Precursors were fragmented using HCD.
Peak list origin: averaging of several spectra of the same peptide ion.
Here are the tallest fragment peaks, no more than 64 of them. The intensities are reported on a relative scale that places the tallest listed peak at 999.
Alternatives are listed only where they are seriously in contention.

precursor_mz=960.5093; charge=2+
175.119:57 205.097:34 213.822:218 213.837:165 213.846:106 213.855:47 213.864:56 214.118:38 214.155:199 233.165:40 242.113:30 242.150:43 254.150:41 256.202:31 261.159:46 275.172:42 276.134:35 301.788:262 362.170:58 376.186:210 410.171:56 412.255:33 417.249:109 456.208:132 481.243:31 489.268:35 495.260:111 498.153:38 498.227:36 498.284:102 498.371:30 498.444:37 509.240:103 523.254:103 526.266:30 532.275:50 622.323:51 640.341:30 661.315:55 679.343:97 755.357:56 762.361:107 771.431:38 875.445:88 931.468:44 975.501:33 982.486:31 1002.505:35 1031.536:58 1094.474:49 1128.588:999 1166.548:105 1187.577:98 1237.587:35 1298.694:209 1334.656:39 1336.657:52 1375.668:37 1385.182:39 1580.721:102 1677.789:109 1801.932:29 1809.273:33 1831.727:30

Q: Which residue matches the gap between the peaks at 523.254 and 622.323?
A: Gap 99.069: valine (V), residue mass 99.068.

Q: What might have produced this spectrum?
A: {"IFDFVK[Acetyl]PGVITGDDVQK": "99%"}

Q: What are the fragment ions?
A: 275.172 y2, 489.268 y4, 661.315 y6, 762.361 y7, 875.445 y8, 1031.536 y10, 1128.588 y11, 1298.694 y12, 261.159 b2, 376.186 b3, 523.254 b4, 622.323 b5, 233.165 a2, 495.260 a4, 254.150 internal PGV, 362.170 internal DFV, 410.171 internal FDF, 417.249 internal FVK[Acetyl], 509.240 internal FDFV, 532.275 internal DFVK[Acetyl]

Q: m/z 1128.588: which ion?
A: It is y11 at m/z 1128.588: the last 11 residues (PGVITGDDVQK), charge 1+.

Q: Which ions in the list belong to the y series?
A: y2, y4, y6, y7, y8, y10, y11 and y12.

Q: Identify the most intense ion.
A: mz=1128.588; ion=y11; description=the last 11 residues (PGVITGDDVQK), charge 1+

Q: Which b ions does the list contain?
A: b2, b3, b4 and b5.